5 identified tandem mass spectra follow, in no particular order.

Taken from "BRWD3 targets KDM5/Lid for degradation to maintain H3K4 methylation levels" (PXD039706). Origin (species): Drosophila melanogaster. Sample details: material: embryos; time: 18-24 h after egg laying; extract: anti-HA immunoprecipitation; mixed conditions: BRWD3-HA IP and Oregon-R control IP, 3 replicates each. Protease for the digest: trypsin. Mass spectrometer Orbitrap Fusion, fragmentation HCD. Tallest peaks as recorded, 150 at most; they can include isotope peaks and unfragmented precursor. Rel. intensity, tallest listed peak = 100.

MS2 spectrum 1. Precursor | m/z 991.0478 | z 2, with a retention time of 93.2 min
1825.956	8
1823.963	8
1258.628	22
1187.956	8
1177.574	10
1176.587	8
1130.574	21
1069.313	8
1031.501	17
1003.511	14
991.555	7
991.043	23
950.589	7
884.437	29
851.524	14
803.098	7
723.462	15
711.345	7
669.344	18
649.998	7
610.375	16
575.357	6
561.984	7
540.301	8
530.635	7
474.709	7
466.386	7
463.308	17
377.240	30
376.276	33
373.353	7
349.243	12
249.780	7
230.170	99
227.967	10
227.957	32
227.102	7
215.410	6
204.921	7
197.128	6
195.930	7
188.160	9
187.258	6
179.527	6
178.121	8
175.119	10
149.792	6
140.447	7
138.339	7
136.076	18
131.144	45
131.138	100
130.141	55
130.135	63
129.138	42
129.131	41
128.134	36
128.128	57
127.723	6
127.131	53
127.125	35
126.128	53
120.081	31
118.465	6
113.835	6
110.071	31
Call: (+229.16)-FYETNFVQIFSK(+229.16)
How sure: near certain, 99%
Could also be: none in contention
Annotated peaks: 376.276 [y1], 463.308 [y2], 610.375 [y3], 723.462 [y4], 851.524 [y5], 950.589 [y6], 377.240 [b1], 540.301 [b2], 669.344 [b3], 884.437 [b5], 1031.501 [b6], 1130.574 [b7], 1258.628 [b8], 349.243 [a1], 1003.511 [a6], 991.043 [p++], 120.081 [imm. F], 136.076 [imm. Y], 230.170 [whole tag], 126.128 [tag reporter], 127.125 [tag reporter], 127.131 [tag reporter], 128.128 [tag reporter], 128.134 [tag reporter], 129.131 [tag reporter], 129.138 [tag reporter], 130.135 [tag reporter], 130.141 [tag reporter], 131.138 [tag reporter], 131.144 [tag reporter]

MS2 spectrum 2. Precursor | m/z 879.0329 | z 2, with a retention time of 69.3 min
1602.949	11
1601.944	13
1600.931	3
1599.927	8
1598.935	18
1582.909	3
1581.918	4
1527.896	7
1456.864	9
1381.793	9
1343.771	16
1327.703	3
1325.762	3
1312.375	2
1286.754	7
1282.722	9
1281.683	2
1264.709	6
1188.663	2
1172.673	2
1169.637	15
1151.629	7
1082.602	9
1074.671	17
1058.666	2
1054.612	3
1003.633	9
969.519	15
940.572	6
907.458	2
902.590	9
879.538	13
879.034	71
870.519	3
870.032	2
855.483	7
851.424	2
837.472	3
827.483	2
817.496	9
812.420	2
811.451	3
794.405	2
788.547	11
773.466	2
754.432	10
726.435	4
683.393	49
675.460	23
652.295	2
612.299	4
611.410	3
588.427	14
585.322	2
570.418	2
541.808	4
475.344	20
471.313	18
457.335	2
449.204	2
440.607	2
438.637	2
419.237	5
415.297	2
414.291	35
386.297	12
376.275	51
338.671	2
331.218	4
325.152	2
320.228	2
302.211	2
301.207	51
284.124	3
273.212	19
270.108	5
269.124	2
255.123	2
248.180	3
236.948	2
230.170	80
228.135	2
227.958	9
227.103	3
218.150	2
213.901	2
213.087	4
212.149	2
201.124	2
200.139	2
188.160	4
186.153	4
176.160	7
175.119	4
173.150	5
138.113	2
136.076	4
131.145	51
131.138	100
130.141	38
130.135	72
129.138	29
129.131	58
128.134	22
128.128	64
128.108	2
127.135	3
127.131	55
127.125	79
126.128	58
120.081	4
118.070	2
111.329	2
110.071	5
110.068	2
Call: (+229.16)-ALGPDATNLSLVK(+229.16)
How sure: near certain, 99%
Could also be: none in contention
Annotated peaks: 376.275 [y1], 475.344 [y2], 588.427 [y3], 675.460 [y4], 788.547 [y5], 902.590 [y6], 1003.633 [y7], 1074.671 [y8], 1286.754 [y10], 1343.771 [y11], 1456.864 [y12], 301.207 [b1], 414.291 [b2], 471.313 [b3], 683.393 [b5], 754.432 [b6], 855.483 [b7], 969.519 [b8], 1082.602 [b9], 1169.637 [b10], 1282.722 [b11], 1381.793 [b12], 457.335 [y2-H2O], 570.418 [y3-H2O], 1172.673 [y9-NH3], 1325.762 [y11-H2O], 837.472 [b7-H2O], 1151.629 [b10-H2O], 1264.709 [b11-H2O], 273.212 [a1], 386.297 [a2], 726.435 [a6], 827.483 [a7], 1054.612 [a9], 870.032 [p-H2O++], 870.519 [p-NH3++], 879.034 [p++], 200.139 [int(NL-CO)], 201.124 [int(LS)], 213.087 [int(PD)], 228.135 [int(NL)], 270.108 [int(GPD)], 284.124 [int(PDA)], 612.299 [int(PDATNL)], 230.170 [whole tag], 126.128 [tag reporter], 127.125 [tag reporter], 127.131 [tag reporter], 127.135 [tag reporter], 128.128 [tag reporter], 128.134 [tag reporter], 129.131 [tag reporter], 129.138 [tag reporter], 130.135 [tag reporter], 130.141 [tag reporter], 131.138 [tag reporter], 131.145 [tag reporter], 302.211 [b1 isotope], 415.297 [b2 isotope], 879.538 [p++ isotope]

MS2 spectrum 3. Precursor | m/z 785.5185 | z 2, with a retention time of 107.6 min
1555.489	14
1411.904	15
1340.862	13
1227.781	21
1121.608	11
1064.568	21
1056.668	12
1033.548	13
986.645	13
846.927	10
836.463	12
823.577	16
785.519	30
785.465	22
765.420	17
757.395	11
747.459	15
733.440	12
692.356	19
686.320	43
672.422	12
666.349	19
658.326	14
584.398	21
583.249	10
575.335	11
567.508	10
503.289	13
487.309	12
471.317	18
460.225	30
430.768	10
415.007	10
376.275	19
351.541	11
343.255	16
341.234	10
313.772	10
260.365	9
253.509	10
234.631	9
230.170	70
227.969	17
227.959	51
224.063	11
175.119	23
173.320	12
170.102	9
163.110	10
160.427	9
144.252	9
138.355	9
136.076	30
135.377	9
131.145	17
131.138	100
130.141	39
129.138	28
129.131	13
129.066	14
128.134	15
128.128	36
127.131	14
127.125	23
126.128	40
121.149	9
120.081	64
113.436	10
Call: (+229.16)-LQIYPIVLLLR
How sure: near certain, 99%
Could also be: none in contention
Annotated peaks: 175.119 [y1], 823.577 [y7], 986.645 [y8], 1227.781 [y10], 343.255 [b1], 471.317 [b2], 584.398 [b3], 747.459 [b4], 1056.668 [b7], 785.519 [p++], 136.076 [imm. Y], 230.170 [whole tag], 126.128 [tag reporter], 127.125 [tag reporter], 127.131 [tag reporter], 128.128 [tag reporter], 128.134 [tag reporter], 129.131 [tag reporter], 129.138 [tag reporter], 130.141 [tag reporter], 131.138 [tag reporter], 131.145 [tag reporter]

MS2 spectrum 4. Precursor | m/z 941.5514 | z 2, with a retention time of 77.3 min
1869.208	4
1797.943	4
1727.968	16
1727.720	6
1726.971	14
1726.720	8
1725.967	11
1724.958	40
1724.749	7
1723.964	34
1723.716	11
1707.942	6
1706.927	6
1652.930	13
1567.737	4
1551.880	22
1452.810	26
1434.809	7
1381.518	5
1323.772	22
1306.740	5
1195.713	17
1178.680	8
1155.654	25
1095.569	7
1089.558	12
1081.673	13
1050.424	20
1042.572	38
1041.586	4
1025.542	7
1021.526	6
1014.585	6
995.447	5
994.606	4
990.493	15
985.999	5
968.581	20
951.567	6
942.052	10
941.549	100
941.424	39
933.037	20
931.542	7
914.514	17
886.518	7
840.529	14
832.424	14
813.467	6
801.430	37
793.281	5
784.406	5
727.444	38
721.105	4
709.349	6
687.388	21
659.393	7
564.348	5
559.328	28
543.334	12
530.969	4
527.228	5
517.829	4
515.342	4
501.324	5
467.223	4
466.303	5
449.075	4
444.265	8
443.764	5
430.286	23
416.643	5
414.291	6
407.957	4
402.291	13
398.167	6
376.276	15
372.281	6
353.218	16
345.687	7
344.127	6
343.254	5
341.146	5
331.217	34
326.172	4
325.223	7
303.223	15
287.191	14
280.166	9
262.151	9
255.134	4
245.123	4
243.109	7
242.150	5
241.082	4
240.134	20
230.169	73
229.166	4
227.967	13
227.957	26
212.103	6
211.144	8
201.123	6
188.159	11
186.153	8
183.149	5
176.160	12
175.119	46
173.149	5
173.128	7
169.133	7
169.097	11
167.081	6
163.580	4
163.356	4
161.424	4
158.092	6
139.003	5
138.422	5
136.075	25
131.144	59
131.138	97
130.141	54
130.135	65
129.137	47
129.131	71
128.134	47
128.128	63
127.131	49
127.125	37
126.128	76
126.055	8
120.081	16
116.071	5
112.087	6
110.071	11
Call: (+229.16)-TVEQNIQLPAALLSR
How sure: near certain, 99%
Could also be: none in contention
Annotated peaks: 175.119 [y1], 262.151 [y2], 727.444 [y7], 840.529 [y8], 968.581 [y9], 1081.673 [y10], 1195.713 [y11], 1323.772 [y12], 1452.810 [y13], 1551.880 [y14], 331.217 [b1], 430.286 [b2], 559.328 [b3], 687.388 [b4], 801.430 [b5], 914.514 [b6], 1042.572 [b7], 1155.654 [b8], 158.092 [y1-NH3], 245.123 [y2-NH3], 951.567 [y9-NH3], 1178.680 [y11-NH3], 1434.809 [y13-H2O], 784.406 [b5-NH3], 1025.542 [b7-NH3], 303.223 [a1], 402.291 [a2], 659.393 [a4], 886.518 [a6], 933.037 [p-NH3++], 941.549 [p++], 169.097 [int(PA)], 173.128 [int(LS-CO)], 183.149 [int(LP-CO)], 201.123 [int(LS)], 211.144 [int(LP)], 240.134 [int(PAA)], 242.150 [int(IQ)], 243.109 [int(QN)], 353.218 [int(LPAA)], 466.303 [int(PAALL)], 112.087 [imm. R-NH3], 230.169 [whole tag], 126.128 [tag reporter], 127.125 [tag reporter], 127.131 [tag reporter], 128.128 [tag reporter], 128.134 [tag reporter], 129.131 [tag reporter], 129.137 [tag reporter], 130.135 [tag reporter], 130.141 [tag reporter], 131.138 [tag reporter], 131.144 [tag reporter], 942.052 [p++ isotope]

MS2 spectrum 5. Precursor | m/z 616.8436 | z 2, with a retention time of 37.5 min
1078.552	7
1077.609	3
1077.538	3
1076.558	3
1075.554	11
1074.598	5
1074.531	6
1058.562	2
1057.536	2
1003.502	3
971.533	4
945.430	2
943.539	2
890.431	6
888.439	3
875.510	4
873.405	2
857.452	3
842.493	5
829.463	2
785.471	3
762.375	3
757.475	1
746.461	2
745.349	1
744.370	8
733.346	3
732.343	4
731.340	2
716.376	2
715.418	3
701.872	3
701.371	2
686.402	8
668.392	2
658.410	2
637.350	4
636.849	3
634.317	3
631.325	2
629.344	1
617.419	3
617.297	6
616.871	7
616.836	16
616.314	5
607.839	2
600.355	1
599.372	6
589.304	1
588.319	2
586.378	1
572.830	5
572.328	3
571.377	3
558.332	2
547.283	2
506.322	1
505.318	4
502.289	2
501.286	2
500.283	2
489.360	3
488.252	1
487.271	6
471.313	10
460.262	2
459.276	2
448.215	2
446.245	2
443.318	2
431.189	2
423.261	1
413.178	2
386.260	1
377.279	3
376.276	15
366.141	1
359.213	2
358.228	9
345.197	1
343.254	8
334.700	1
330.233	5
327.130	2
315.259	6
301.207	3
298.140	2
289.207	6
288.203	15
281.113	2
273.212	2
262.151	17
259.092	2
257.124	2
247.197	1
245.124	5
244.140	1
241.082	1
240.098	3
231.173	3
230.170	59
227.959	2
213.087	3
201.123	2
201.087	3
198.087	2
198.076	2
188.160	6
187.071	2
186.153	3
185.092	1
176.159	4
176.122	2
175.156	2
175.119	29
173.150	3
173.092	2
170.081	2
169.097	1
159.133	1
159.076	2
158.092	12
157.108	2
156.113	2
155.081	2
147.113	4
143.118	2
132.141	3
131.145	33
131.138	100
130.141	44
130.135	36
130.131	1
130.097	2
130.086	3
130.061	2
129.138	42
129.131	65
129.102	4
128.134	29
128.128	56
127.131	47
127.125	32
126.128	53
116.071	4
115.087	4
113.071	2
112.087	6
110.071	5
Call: (+229.16)-LQQSVGESR
How sure: near certain, 99%
Could also be: none in contention
Annotated peaks: 175.119 [y1], 262.151 [y2], 448.215 [y4], 547.283 [y5], 634.317 [y6], 762.375 [y7], 890.431 [y8], 343.254 [b1], 471.313 [b2], 599.372 [b3], 686.402 [b4], 785.471 [b5], 842.493 [b6], 971.533 [b7], 1058.562 [b8], 157.108 [y1-H2O], 158.092 [y1-NH3], 244.140 [y2-H2O], 245.124 [y2-NH3], 431.189 [y4-NH3], 744.370 [y7-H2O], 745.349 [y7-NH3], 873.405 [y8-NH3], 668.392 [b4-H2O], 315.259 [a1], 443.318 [a2], 571.377 [a3], 658.410 [a4], 757.475 [a5], 943.539 [a7], 607.839 [p-H2O++], 112.087 [imm. R-NH3], 230.170 [whole tag], 126.128 [tag reporter], 127.125 [tag reporter], 127.131 [tag reporter], 128.128 [tag reporter], 128.134 [tag reporter], 129.131 [tag reporter], 129.138 [tag reporter], 130.131 [tag reporter], 130.135 [tag reporter], 130.141 [tag reporter], 131.138 [tag reporter], 131.145 [tag reporter], 132.141 [tag reporter isotope], 176.122 [y1 isotope], 231.173 [whole tag isotope]